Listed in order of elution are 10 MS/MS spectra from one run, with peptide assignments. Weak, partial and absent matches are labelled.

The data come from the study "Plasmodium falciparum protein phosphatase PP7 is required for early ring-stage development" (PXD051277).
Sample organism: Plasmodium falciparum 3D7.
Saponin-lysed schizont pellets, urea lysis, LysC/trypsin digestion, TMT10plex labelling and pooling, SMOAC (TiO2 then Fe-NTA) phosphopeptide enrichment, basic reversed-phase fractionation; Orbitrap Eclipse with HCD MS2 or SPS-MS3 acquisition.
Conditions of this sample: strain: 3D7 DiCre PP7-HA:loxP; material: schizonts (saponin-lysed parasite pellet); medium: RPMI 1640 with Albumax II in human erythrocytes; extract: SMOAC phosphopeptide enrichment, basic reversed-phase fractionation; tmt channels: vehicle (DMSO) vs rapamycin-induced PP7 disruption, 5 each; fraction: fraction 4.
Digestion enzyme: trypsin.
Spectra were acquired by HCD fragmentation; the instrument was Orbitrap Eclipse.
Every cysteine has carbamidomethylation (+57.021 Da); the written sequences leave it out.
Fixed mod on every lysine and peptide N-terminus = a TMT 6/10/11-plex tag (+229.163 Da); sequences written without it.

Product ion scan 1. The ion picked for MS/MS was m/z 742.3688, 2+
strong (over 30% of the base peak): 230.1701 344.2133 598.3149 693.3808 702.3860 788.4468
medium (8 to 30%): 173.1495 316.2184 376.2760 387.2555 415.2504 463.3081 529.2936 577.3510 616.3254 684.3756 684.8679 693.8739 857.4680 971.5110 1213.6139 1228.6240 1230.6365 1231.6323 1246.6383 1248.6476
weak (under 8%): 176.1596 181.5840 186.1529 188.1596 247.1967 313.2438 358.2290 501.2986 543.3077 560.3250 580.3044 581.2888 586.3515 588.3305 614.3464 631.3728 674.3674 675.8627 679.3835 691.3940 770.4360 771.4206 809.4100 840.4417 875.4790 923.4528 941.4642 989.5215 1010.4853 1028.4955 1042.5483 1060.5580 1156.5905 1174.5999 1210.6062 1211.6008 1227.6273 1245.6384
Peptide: NANS[Phospho]PNNSK (0.99)
Mods: phosphorylation on S4 | Matched intensity: 58% | Species: Plasmodium falciparum
Annotation: 230.1701 intact tag, 316.2184 a1+, 344.2133 b1+, 376.2760 y1+, 387.2555 a2+, 415.2504 b2+, 463.3081 y2+, 501.2986 a3+, 529.2936 b3+, 560.3250 y3-NH3+, 577.3510 y3+, 598.3149 b4-H3PO4+, 674.3674 y4-NH3+, 691.3940 y4+, 693.3808 p-H3PO4++, 770.4360 y5-H2O+, 771.4206 y5-NH3+, 788.4468 y5+, 809.4100 b6-H3PO4+, 857.4680 y6-H3PO4+, 923.4528 b7-H3PO4+, 971.5110 y7-H3PO4+, 1010.4853 b8-H3PO4+, 1042.5483 y8-H3PO4+

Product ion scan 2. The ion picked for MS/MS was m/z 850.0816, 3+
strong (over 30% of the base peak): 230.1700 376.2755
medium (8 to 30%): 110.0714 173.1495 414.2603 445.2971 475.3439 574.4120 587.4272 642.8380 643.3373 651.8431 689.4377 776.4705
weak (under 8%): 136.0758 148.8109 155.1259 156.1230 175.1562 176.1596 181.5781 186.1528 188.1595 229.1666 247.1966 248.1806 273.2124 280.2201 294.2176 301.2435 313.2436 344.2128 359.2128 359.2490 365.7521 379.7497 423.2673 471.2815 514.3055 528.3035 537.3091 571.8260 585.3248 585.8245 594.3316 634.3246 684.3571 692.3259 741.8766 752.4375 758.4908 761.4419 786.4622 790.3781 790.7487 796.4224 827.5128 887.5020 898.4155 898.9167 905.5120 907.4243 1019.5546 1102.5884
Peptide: KGNS[Phospho]NNNDM[Oxidation]NESDVVK (0.99)
Mods: phosphorylation on S4 and oxidation on M9 | Matched intensity: 64% | Species: Plasmodium falciparum
Annotation: 230.1700 intact tag, 294.2176 b1++, 359.2490 y1-NH3+, 376.2755 y1+, 379.7497 b3++, 414.2603 b4-H3PO4++, 471.2815 b5-H3PO4++, 475.3439 y2+, 528.3035 b6-H3PO4++, 574.4120 y3+, 585.3248 b7-H3PO4++, 585.8245 b7-H3PO4++ isotope, 587.4272 b1+, 642.8380 b8-H3PO4++, 643.3373 b8-H3PO4++ isotope, 689.4377 y4+, 758.4908 b3+, 776.4705 y5+, 827.5128 b4-H3PO4+, 887.5020 y6-H2O+, 905.5120 y6+, 1019.5546 y7+, 1102.5884 y8-CH4SO+

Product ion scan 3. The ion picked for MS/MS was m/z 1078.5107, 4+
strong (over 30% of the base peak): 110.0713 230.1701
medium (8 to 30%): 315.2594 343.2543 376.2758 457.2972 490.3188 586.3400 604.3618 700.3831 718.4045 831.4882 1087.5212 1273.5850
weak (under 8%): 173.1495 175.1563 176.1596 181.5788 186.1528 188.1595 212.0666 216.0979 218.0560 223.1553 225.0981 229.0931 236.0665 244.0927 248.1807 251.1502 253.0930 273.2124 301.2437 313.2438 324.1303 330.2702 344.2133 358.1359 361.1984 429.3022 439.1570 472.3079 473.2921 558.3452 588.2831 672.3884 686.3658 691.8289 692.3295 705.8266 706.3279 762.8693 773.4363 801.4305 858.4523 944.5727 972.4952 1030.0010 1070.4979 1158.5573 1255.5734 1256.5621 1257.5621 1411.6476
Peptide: LNENTGNDADHIQNEDNKM[Oxidation]SS[Phospho]QNNEIINNNK (0.50); LNENTGNDADHIQNEDNKM[Oxidation]S[Phospho]SQNNEIINNNK (0.50)
Positional isomers that this scan does not fully resolve.
Species: Plasmodium falciparum
Annotation, taking the likeliest candidate: 110.0713 imm. H, 216.0979 int. NT, 223.1553 int. HI-CO, 225.0981 int. DH-CO, 229.0931 int. NN, 230.1701 intact tag, 244.0927 int. NE, 251.1502 int. HI, 253.0930 int. DH, 315.2594 a1+, 324.1303 int. ADH, 343.2543 b1+, 358.1359 int. NEN, 376.2758 y1+, 429.3022 a2+, 439.1570 int. DADH, 457.2972 b2+, 472.3079 y2-H2O+, 473.2921 y2-NH3+, 490.3188 y2+, 558.3452 a3+, 586.3400 b3+, 604.3618 y3+, 672.3884 a4+, 700.3831 b4+, 705.8266 b11++, 706.3279 b11++ isotope, 718.4045 y4+, 773.4363 a5+, 801.4305 b5+, 831.4882 y5+, 858.4523 b6+, 944.5727 y6+, 972.4952 b7+, 1070.4979 b8-NH3+, 1087.5212 b8+, 1158.5573 b9+, 1255.5734 b10-H2O+, 1256.5621 b10-NH3+, 1257.5621 b10-NH3+ isotope, 1273.5850 b10+

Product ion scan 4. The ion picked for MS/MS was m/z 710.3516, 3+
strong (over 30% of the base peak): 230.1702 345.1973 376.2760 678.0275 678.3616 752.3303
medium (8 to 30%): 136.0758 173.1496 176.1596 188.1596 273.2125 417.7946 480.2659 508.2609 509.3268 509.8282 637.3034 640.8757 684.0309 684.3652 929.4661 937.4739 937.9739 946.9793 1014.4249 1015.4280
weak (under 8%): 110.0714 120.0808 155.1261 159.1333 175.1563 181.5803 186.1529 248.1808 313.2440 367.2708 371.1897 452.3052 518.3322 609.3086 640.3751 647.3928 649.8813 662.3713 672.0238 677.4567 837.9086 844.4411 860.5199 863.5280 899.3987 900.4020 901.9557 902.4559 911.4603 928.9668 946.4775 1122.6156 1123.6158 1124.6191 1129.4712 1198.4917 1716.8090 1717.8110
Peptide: DYEDFDNS[Phospho]TKK (0.95)
Mods: phosphorylation on S8 | Matched intensity: 44% | Species: Plasmodium falciparum
Annotation: 120.0808 imm. F, 136.0758 imm. Y, 230.1702 intact tag, 345.1973 b1+, 367.2708 y2++, 376.2760 y1+, 417.7946 y3++, 452.3052 y4-H3PO4++, 480.2659 a2+, 508.2609 b2+, 509.3268 y5-H3PO4++, 509.8282 y5-H3PO4++ isotope, 609.3086 a3+, 637.3034 b3+, 640.3751 y7-H3PO4++, 752.3303 b4+, 899.3987 b5+, 1014.4249 b6+

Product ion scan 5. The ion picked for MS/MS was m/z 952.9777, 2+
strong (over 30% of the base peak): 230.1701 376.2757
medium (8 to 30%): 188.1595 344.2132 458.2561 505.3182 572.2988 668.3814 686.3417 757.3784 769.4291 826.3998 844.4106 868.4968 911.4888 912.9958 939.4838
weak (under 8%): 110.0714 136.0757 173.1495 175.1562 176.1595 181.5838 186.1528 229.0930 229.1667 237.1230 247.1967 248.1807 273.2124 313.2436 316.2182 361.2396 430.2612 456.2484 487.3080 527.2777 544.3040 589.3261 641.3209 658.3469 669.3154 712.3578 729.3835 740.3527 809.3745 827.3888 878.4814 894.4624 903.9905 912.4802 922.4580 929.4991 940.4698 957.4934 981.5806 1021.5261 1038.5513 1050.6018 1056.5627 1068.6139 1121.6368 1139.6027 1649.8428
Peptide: NNNNAS[Phospho]IVTYEK (0.98)
Mods: phosphorylation on S6 | Matched intensity: 70% | Species: Plasmodium falciparum
Annotation: 136.0757 imm. Y, 229.0930 int. NN, 230.1701 intact tag, 316.2182 a1+, 344.2132 b1+, 376.2757 y1+, 430.2612 a2+, 458.2561 b2+, 487.3080 y2-H2O+, 505.3182 y2+, 544.3040 a3+, 572.2988 b3+, 658.3469 a4+, 668.3814 y3+, 669.3154 b4-NH3+, 686.3417 b4+, 729.3835 a5+, 740.3527 b5-NH3+, 757.3784 b5+, 769.4291 y4+, 826.3998 b6-H3PO4+, 868.4968 y5+, 903.9905 p-H3PO4++, 939.4838 b7-H3PO4+, 981.5806 y6+, 1038.5513 b8-H3PO4+, 1050.6018 y7-H3PO4+, 1121.6368 y8-H3PO4+, 1139.6027 b9-H3PO4+

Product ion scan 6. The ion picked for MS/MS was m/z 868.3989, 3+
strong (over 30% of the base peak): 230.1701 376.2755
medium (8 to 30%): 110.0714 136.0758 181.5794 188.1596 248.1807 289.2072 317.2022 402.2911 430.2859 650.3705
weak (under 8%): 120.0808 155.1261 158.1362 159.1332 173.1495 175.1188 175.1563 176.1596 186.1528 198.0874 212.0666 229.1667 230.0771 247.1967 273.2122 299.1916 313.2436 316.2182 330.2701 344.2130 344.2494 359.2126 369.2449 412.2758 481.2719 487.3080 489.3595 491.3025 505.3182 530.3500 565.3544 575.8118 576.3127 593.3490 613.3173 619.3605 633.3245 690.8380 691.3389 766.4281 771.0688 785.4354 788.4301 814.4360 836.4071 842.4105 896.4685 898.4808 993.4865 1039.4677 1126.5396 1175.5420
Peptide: SIYGYT[Phospho]NDDDNNRFNEK (0.80); SIYGY[Phospho]TNDDDNNRFNEK (0.15)
Positional isomers that this scan does not fully resolve.
Species: Plasmodium falciparum
Annotation, taking the likeliest candidate: 120.0808 imm. F, 136.0758 imm. Y, 230.1701 intact tag, 289.2072 a1+, 317.2022 b1+, 376.2755 y1+, 402.2911 a2+, 412.2758 b2-H2O+, 430.2859 b2+, 487.3080 y2-H2O+, 505.3182 y2+, 565.3544 a3+, 575.8118 y7++, 593.3490 b3+, 619.3605 y3+, 633.3245 y8++, 650.3705 b4+, 690.8380 y9++, 766.4281 y4+, 896.4685 b6-H3PO4+

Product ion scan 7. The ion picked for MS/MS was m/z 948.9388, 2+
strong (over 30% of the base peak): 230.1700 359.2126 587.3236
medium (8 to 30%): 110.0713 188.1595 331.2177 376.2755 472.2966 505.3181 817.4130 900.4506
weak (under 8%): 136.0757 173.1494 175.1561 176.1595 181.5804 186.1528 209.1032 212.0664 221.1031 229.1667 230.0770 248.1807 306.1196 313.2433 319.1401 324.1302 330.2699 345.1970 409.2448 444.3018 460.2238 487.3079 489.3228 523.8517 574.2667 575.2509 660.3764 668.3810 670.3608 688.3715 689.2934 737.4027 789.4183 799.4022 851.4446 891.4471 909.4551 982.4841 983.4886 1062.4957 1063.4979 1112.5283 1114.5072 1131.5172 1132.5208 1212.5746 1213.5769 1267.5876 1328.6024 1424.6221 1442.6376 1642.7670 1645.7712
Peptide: EIDTEMNS[Phospho]YEK (0.99)
Mods: phosphorylation on S8 | Matched intensity: 69% | Species: Plasmodium falciparum
Annotation: 136.0757 imm. Y, 230.1700 intact tag, 331.2177 a1+, 359.2126 b1+, 376.2755 y1+, 444.3018 a2+, 472.2966 b2+, 487.3079 y2-H2O+, 505.3181 y2+, 587.3236 b3+, 660.3764 a4+, 668.3810 y3+, 670.3608 b4-H2O+, 688.3715 b4+, 737.4027 y4-H3PO4+, 789.4183 a5+, 799.4022 b5-H2O+, 817.4130 b5+, 851.4446 y5-H3PO4+, 982.4841 y6-H3PO4+, 1062.4957 b7+, 1131.5172 b8-H3PO4+, 1132.5208 b8-H3PO4+ isotope, 1212.5746 y8-H3PO4+

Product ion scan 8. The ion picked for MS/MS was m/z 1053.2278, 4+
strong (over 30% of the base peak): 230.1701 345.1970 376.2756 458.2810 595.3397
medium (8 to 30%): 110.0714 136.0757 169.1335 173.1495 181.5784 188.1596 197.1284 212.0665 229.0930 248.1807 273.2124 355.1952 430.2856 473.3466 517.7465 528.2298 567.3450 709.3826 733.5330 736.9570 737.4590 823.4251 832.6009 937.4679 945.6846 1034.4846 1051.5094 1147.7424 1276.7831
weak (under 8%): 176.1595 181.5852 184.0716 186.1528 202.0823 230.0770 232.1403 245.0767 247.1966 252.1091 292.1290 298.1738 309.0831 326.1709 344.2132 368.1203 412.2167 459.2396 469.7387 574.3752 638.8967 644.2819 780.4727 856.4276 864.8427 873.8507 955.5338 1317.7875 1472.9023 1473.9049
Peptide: DIHNNNNS[Phospho]S[Phospho]DNNDDEYQSANSPVESDIVKK (0.25); DIHNNNNSS[Phospho]DNNDDEYQS[Phospho]ANSPVESDIVKK (0.15); DIHNNNNS[Phospho]SDNNDDEYQS[Phospho]ANSPVESDIVKK (0.15); DIHNNNNSS[Phospho]DNNDDEYQSANS[Phospho]PVESDIVKK (0.10); other (0.35)
Positional isomers that this scan does not fully resolve.
Annotation, taking the likeliest candidate: 110.0714 imm. H, 136.0757 imm. Y, 169.1335 int. PV-CO, 184.0716 int. NS-H2O, 197.1284 int. PV, 202.0823 int. NS, 229.0930 int. NN, 230.0770 int. DN, 230.1701 intact tag, 245.0767 int. DE, 252.1091 int. HN, 292.1290 int. YQ, 298.1738 b3++, 326.1709 int. PVE, 345.1970 b1+, 355.1952 b4++, 376.2756 y1+, 412.2167 b5++, 430.2856 a2+, 458.2810 b2+, 473.3466 y4++, 517.7465 b7-NH3++, 528.2298 int. PVESD, 567.3450 a3+, 574.3752 y6++, 595.3397 b3+, 638.8967 y7++, 709.3826 b4+, 733.5330 y2+, 736.9570 y9++, 737.4590 y9++ isotope, 780.4727 y10++, 823.4251 b5+, 832.6009 y3+, 937.4679 b6+, 945.6846 y4+, 1034.4846 b7-NH3+, 1051.5094 b7+, 1147.7424 y6+, 1276.7831 y7+, 1472.9023 y9+, 1473.9049 y9+ isotope

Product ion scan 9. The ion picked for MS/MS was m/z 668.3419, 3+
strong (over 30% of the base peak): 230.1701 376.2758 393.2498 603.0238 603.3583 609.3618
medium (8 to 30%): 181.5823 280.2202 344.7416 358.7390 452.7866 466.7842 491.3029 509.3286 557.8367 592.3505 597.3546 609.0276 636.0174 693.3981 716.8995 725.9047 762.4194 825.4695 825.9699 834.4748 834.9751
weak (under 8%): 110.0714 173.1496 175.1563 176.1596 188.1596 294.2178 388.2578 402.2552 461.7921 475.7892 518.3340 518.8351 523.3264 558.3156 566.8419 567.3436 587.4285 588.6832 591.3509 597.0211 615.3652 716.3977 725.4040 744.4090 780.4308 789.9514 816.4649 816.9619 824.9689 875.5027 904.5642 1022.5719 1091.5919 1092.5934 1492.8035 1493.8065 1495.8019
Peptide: KES[Phospho]FLS[Phospho]TTDK (0.80); KES[Phospho]FLST[Phospho]TDK (0.20)
Positional isomers that this scan does not fully resolve.
Species: Plasmodium falciparum
Annotation, taking the likeliest candidate: 230.1701 intact tag, 294.2178 b1++, 358.7390 b2++, 376.2758 y1+, 393.2498 b3-H3PO4++, 466.7842 b4-H3PO4++, 491.3029 y2+, 523.3264 b5-H3PO4++, 587.4285 b1+, 592.3505 y3+, 693.3981 y4+, 762.4194 y5-H3PO4+, 875.5027 y6-H3PO4+, 1022.5719 y7-H3PO4+

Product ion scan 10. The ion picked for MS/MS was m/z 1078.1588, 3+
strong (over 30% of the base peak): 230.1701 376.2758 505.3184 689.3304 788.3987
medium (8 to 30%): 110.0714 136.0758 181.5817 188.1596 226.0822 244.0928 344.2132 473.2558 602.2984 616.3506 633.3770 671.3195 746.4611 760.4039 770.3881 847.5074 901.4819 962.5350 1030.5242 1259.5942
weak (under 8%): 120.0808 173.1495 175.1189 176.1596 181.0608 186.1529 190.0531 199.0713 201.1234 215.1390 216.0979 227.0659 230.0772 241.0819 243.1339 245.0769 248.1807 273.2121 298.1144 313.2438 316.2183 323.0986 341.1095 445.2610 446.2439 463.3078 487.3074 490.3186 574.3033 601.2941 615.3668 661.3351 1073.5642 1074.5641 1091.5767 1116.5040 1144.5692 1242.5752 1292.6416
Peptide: NEESVLENDINENNS[Phospho]MEDTLQEK (0.99)
Mods: phosphorylation on S15 | Matched intensity: 80% | Species: Plasmodium falciparum
Annotation: 215.1390 int. TL, 216.0979 int. EN-CO, 226.0822 int. EN-H2O, 227.0659 int. ED-H2O, 230.0772 int. ND, 230.1701 intact tag, 243.1339 int. LE, 244.0928 int. EN, 245.0769 int. ED, 316.2183 a1+, 344.2132 b1+, 376.2758 y1+, 445.2610 a2+, 473.2558 b2+, 487.3074 y2-H2O+, 505.3184 y2+, 574.3033 a3+, 602.2984 b3+, 615.3668 y3-H2O+, 616.3506 y3-NH3+, 633.3770 y3+, 661.3351 a4+, 671.3195 b4-H2O+, 689.3304 b4+, 746.4611 y4+, 760.4039 a5+, 770.3881 b5-H2O+, 788.3987 b5+, 847.5074 y5+, 901.4819 b6+, 962.5350 y6+, 1030.5242 b7+, 1073.5642 y7-H2O+, 1074.5641 y7-H2O+ isotope, 1091.5767 y7+, 1144.5692 b8+, 1242.5752 b9-NH3+, 1259.5942 b9+